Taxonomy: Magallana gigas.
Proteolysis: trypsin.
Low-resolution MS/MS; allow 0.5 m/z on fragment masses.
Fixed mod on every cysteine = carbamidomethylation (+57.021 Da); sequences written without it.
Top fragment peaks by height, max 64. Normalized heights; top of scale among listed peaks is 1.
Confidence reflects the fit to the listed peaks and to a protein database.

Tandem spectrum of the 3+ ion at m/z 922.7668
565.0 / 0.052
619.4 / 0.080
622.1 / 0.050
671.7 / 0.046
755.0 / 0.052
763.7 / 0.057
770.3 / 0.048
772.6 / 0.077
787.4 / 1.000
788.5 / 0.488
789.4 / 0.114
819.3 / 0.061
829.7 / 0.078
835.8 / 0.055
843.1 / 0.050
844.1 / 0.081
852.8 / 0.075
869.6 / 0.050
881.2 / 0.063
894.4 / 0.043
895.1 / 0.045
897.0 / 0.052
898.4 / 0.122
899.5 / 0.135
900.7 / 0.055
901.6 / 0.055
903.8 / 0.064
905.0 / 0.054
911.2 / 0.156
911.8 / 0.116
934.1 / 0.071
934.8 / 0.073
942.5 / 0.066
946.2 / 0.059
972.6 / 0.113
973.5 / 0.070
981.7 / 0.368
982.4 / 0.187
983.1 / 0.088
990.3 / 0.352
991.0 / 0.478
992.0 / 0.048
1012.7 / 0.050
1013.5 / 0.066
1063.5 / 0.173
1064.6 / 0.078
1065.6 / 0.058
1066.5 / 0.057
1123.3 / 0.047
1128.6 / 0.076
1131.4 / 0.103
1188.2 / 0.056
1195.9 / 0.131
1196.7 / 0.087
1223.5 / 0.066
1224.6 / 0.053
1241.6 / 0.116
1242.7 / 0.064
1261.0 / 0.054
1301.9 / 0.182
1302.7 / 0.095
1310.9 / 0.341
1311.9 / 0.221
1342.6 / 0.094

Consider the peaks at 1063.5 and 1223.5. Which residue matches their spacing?
Observed difference: 160.0. Matching residue: cysteine (C) with carbamidomethylation. Residue mass: 160.0.

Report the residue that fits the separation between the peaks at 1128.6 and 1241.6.
That is a gap of 113.0, so it matches leucine or isoleucine (L/I) (residue mass 113.1).

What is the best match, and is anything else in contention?
1. AYHEQLTVADITNSCFEPANQMVK, 99%

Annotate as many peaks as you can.
ion	m/z
y5	619.4
y7 +PA	787.4
y9 +FE	1063.5
y10 +C	1223.5
b8	942.5
b9 +A	1013.5
b10 +D	1128.6
b11 +I	1241.6
b12 +T	1342.6
b14++ +NS	772.6
b17++ +CFE	990.3
b20++ +PAN	1131.4
b21++ +Q	1195.9
b22++ +M	1261.0
b23++ +V	1310.9
y7-NH3	770.3
b17-H2O++	981.7
y8-NH3 or y23+++	899.5
y7 isotope	788.5
y9 isotope	1064.6
b11 isotope	1242.7

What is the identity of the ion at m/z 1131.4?
m/z 1131.4: b20++, the first 20 residues (AYHEQLTVADITNSCFEPAN), charge 2+.

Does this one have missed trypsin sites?
It has none.